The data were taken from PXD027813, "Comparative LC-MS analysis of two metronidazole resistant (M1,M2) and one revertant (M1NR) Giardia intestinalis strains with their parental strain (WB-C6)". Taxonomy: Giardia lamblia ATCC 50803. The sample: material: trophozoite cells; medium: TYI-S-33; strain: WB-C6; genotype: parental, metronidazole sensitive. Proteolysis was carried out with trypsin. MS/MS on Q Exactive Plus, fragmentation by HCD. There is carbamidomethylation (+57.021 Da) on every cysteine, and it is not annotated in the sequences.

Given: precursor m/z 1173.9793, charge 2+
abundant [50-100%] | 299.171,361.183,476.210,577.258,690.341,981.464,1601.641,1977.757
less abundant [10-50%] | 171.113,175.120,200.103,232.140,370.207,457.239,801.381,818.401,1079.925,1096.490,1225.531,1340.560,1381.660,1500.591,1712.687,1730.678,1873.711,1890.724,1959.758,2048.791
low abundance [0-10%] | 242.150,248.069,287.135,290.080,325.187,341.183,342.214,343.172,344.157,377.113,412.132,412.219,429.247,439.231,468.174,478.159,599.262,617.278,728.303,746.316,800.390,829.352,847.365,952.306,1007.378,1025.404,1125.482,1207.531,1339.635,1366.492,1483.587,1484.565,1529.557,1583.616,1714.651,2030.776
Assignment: GIQASCETCDEDYQLTDEGR
Match probability: 0.99
Competing matches: none
Modifications: only the fixed ones; Backbone bonds with an ion: 18 of 19; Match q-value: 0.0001; Species: Giardia intestinalis
Explained peaks: 171.11 = b2 | 175.12 = y1 | 200.10 = int. QA | 232.14 = y2 | 242.15 = int. IQ | 248.07 = int. SC | 287.14 = int. QAS | 290.08 = int. CE | 299.17 = b3 | 342.21 = a4 | 343.17 = y3-H2O | 344.16 = y3-NH3 | 361.18 = y3 | 370.21 = b4 | 377.11 = int. SCE | 429.25 = a5 | 439.23 = b5-H2O | 457.24 = b5 | 476.21 = y4 | 478.16 = int. SCET | 577.26 = y5 | 599.26 = b6-H2O | 617.28 = b6 | 690.34 = y6 | 728.30 = b7-H2O | 746.32 = b7 | 800.39 = y7-H2O | 801.38 = y7-NH3 | 818.40 = y7 | 829.35 = b8-H2O | 847.37 = b8 | 981.46 = y8 | 1079.93 = y18-H2O^2 | 1096.49 = y9 | 1207.53 = y10-H2O | 1225.53 = y10 | 1340.56 = y11 | 1366.49 = b12 | 1500.59 = y12 | 1529.56 = b13 | 1583.62 = y13-H2O | 1601.64 = y13 | 1712.69 = y14-H2O | 1730.68 = y14 | 1873.71 = y15-NH3 | 1890.72 = y15 | 1959.76 = y16-H2O | 1977.76 = y16 | 2030.78 = y17-H2O | 2048.79 = y17